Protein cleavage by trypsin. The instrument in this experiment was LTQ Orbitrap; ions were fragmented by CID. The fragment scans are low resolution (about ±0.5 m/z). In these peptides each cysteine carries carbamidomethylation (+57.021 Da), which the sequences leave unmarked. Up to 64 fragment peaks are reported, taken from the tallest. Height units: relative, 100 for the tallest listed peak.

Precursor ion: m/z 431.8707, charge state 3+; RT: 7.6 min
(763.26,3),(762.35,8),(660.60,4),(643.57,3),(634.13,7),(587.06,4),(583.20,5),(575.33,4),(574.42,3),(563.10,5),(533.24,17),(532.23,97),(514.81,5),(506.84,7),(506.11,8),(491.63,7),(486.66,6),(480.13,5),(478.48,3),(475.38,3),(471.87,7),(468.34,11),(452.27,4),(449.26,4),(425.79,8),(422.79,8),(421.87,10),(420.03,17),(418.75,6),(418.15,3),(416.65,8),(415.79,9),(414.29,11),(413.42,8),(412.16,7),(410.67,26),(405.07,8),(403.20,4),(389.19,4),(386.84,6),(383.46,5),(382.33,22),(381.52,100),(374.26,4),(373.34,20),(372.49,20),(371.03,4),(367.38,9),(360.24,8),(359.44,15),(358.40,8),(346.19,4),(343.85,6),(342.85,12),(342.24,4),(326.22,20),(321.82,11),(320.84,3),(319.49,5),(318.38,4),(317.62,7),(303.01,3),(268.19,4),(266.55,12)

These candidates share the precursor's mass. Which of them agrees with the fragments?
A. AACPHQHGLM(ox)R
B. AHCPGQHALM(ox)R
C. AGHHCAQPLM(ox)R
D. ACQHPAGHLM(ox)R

Candidate C, AGHHCAQPLM(ox)R. For the b and y ions, the match counts are 3 for A, 6 for B, 13 for C and 4 for D.

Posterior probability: 0.99
What each peak is: y4 532.23, b4 403.20, b5 563.10, b6 634.13, b7 762.35, b7++ 381.52, y4 isotope 533.24, b7 isotope 763.26